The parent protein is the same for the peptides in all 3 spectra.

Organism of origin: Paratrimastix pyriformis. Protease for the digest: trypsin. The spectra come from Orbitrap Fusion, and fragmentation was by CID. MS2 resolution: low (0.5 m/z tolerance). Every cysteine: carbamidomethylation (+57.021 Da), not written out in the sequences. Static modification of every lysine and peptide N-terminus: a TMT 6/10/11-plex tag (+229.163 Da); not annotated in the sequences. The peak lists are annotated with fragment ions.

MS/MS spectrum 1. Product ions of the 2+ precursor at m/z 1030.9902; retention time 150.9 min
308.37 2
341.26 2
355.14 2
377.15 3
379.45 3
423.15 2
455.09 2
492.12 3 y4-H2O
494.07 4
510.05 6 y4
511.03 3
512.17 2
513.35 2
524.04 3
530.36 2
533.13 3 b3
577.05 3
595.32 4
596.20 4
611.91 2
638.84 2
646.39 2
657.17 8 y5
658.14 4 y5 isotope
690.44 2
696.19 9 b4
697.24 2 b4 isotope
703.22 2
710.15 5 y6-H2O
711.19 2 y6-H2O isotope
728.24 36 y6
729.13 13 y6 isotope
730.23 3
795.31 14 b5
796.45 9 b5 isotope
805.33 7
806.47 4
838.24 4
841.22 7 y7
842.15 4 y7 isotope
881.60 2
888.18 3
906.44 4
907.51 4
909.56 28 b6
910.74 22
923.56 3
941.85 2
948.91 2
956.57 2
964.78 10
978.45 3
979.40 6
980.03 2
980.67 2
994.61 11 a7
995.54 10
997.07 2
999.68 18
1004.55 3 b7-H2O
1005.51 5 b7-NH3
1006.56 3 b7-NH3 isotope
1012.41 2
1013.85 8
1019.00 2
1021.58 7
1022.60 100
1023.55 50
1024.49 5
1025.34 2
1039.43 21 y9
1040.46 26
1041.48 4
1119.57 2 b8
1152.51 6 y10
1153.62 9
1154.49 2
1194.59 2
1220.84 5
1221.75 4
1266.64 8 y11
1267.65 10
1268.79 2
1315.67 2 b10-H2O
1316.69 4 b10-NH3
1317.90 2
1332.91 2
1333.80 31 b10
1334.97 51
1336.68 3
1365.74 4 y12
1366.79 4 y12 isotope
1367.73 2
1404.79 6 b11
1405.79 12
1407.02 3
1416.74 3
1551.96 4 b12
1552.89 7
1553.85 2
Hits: {"ESSYVNIPTIAFCDTD": 0.99}

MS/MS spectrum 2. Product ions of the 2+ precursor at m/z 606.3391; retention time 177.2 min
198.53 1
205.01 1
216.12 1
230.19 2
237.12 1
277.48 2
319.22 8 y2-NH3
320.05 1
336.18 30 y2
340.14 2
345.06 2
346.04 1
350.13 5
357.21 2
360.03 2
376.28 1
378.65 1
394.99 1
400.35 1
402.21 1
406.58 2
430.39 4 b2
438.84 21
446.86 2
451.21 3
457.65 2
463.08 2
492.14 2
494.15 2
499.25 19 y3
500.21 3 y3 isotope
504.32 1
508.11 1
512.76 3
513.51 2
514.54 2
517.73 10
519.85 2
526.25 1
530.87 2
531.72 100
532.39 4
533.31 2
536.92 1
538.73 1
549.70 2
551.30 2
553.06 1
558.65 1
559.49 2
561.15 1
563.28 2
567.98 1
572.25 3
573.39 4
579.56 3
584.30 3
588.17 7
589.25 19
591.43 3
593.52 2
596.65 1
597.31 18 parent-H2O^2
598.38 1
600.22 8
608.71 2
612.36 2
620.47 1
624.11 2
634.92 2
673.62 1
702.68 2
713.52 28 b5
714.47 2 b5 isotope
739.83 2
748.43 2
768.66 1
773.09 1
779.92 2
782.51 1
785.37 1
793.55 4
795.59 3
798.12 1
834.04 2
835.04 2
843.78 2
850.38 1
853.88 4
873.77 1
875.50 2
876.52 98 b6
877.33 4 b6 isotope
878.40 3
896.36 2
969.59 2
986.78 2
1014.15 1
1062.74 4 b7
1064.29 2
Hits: {"SIGLLYWM": 0.98}

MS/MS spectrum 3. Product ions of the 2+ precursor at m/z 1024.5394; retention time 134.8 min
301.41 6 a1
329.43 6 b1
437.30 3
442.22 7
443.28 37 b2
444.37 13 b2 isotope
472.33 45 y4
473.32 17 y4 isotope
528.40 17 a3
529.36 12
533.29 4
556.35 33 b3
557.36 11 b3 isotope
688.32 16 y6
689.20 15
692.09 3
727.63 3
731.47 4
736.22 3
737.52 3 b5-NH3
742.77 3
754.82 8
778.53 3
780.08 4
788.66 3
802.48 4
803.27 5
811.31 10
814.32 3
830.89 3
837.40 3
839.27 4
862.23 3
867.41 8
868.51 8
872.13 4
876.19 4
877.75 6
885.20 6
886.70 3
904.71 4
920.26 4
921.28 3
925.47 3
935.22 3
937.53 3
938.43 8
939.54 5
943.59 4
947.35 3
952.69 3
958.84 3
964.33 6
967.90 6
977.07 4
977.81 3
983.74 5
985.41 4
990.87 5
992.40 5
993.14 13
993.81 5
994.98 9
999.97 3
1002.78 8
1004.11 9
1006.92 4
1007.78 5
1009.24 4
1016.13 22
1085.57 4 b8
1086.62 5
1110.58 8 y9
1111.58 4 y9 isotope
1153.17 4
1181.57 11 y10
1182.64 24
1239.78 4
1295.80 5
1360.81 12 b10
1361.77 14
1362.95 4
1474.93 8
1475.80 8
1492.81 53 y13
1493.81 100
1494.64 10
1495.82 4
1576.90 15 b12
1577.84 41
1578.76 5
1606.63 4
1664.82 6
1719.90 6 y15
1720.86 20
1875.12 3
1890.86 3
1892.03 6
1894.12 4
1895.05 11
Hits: {"VNIPTIAFCDTDSPLR": 0.99}

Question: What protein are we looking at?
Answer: Small ribosomal subunit protein uS2 (PAPYR_6278, A0ABQ8UFG5).

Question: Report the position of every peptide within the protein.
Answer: ESSYVNIPTIAFCDTD (447-462), VNIPTIAFCDTDSPLR (451-466), SIGLLYWM (481-488).

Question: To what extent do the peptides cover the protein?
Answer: They cover 28 of 589 residues (5%).